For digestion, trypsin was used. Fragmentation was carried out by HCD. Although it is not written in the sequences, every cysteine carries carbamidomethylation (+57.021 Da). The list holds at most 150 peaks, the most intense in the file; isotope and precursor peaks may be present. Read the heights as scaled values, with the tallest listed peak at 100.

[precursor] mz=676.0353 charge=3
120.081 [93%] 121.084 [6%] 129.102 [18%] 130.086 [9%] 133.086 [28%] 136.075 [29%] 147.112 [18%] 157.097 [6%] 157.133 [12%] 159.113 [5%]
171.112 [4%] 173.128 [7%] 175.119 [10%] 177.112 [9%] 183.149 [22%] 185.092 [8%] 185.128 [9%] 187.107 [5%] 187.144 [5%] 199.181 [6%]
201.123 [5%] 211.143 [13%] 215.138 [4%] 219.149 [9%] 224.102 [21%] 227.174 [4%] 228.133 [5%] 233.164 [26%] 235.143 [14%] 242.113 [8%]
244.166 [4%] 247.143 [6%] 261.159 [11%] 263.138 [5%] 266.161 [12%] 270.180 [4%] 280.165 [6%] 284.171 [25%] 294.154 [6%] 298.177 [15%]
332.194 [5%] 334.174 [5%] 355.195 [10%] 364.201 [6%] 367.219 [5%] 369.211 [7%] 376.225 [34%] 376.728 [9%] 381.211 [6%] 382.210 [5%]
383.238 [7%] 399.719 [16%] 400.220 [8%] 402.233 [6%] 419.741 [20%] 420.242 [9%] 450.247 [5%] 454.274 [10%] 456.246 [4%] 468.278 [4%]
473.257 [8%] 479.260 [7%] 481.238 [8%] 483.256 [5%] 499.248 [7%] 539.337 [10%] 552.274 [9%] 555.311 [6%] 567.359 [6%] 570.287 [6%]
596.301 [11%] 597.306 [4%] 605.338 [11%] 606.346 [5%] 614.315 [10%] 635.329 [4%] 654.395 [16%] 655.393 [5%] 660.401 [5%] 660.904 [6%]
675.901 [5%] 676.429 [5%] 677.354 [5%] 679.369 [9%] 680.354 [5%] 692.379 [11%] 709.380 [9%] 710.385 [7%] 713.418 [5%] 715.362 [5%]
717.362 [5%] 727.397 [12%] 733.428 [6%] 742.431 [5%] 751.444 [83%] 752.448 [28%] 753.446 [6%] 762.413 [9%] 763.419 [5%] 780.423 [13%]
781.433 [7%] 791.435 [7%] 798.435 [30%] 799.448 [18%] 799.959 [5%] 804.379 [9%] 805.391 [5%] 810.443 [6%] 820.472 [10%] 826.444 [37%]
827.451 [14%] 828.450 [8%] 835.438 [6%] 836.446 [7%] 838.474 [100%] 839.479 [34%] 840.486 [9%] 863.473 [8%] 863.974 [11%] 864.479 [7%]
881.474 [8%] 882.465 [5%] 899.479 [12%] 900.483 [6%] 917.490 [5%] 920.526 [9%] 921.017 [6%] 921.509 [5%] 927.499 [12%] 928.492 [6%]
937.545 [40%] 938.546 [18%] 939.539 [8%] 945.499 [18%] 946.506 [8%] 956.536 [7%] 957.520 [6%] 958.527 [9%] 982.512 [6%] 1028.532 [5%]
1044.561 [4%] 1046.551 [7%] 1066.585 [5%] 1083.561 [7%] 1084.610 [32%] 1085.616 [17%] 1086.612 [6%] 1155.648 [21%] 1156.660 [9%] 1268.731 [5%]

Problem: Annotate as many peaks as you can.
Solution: 147.112 y1 +K, 284.171 y2 +H, 383.238 y3 +V, 454.274 y4 +A, 567.359 y5 +L, 654.395 y6 +S, 751.444 y7 +P, 376.225 y7++, 838.474 y8 +S, 419.741 y8++, 937.545 y9 +V, 1084.610 y10 +F, 1155.648 y11 +A, 1268.731 y12 +L, 836.446 y17++, 242.113 b2 +[Carbamyl]-TP, 355.195 b3 +L, 129.102 y1-H2O, 130.086 y1-NH3, 266.161 y2-H2O, 733.428 y7-H2O, 367.219 y7-H2O++, 820.472 y8-H2O, 224.102 b2-H2O, 157.097 SP-CO internal, 157.133 LA-CO internal, 159.113 VS-CO internal, 171.112 AV internal, 173.128 LS-CO internal, 183.149 PL-CO internal, 185.092 SP internal, 185.128 LA internal, 187.107 VS internal, 187.144 TL-CO internal, 201.123 LS internal, 211.143 PL internal, 215.138 TL internal, 219.149 FV-CO internal, 247.143 FV internal, 280.165 PLS-H2O internal, 298.177 PLS internal, 332.194 LAF internal, 334.174 FVS internal, 369.211 PSLA internal, 456.246 PLSTG internal, 468.278 PSLAV internal, 605.338 PSLAVH internal, 120.081 immonium F, 121.084 immonium F isotope, 376.728 y7++ isotope, 420.242 y8++ isotope, 606.346 PSLAVH internal isotope, 655.393 y6 isotope, 752.448 y7 isotope, 753.446 y7 2nd isotope, 839.479 y8 isotope, 840.486 y8 2nd isotope, 938.546 y9 isotope, 1085.616 y10 isotope, 1086.612 y10 2nd isotope, 1156.660 y11 isotope

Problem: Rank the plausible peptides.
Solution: [Carbamyl]-TPLSTGGTLAFVSPSLAVHK
ID confidence: secure

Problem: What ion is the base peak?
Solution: m/z 838.474, ion y8, the last 8 residues (SPSLAVHK), charge 1+.

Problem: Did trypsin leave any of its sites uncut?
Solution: None.

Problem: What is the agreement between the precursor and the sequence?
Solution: The mass error is -2.7 ppm, as the calculated m/z is 676.0371.